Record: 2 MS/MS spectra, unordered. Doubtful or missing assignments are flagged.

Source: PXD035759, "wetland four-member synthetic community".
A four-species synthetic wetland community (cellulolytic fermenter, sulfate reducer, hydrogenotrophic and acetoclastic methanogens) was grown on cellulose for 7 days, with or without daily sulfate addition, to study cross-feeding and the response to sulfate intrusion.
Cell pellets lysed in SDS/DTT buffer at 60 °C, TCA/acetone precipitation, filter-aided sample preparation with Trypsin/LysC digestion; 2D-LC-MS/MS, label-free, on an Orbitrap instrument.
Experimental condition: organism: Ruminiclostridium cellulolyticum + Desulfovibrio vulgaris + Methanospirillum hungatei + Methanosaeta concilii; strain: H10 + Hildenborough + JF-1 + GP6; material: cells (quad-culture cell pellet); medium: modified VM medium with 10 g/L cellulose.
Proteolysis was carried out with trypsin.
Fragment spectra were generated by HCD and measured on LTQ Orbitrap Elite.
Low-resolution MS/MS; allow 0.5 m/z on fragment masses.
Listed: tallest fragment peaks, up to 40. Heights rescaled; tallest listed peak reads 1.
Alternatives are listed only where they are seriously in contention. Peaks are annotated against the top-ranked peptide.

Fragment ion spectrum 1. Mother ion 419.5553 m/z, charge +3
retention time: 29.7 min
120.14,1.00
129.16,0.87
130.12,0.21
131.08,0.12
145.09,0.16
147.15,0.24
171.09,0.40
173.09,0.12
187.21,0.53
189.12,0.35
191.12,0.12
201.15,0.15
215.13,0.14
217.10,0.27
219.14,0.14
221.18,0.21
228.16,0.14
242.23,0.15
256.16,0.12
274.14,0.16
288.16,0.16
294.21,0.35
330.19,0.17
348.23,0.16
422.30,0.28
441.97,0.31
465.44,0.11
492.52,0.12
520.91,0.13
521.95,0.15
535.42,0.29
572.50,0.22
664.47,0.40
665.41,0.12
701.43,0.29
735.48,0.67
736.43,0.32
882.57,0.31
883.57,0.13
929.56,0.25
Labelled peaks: 120.14 immonium F, 129.16 y1-H2O, 147.15 y1, 189.12 a2, 217.10 b2, 256.16 b3-H2O, 274.14 b3, 288.16 b6-H2O++, 294.21 y2, 422.30 y3, 441.97 y7++, 492.52 y8++, 520.91 y9++, 535.42 y4, 664.47 y5, 665.41 y5 isotope, 735.48 y6, 736.43 y6 isotope, 882.57 y7, 883.57 y7 isotope
Candidate: TDGTFAEIKFK
Assignment confidence: 99%

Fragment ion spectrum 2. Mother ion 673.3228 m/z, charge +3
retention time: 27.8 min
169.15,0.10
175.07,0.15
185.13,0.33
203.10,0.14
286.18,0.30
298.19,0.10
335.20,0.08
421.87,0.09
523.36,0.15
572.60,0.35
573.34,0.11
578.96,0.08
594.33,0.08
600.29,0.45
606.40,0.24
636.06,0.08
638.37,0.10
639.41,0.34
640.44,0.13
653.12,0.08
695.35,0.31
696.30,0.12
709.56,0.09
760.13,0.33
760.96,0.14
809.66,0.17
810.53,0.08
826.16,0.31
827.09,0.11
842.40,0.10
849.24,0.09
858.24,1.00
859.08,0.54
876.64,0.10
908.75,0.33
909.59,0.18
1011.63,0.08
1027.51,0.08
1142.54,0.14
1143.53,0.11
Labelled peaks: 175.07 a2, 185.13 b2-H2O, 203.10 b2, 286.18 b3-H2O, 421.87 y8++, 523.36 y5, 572.60 y17+++, 573.34 a6, 606.40 y18+++, 636.06 y13++, 638.37 y6, 695.35 y7, 696.30 y7 isotope, 709.56 y14++, 760.13 y15++, 809.66 y16++, 842.40 y8, 858.24 y17++, 876.64 b8, 908.75 y18++, 1027.51 y11, 1142.54 y12, 1143.53 y12 isotope
Candidate: TTTPVTFKDGGAFGDGTMSK
Assignment confidence: 60%
Other possibilities: TTTPVTFKDGGAFGDGTM(+15.99)AK (confidence 30%)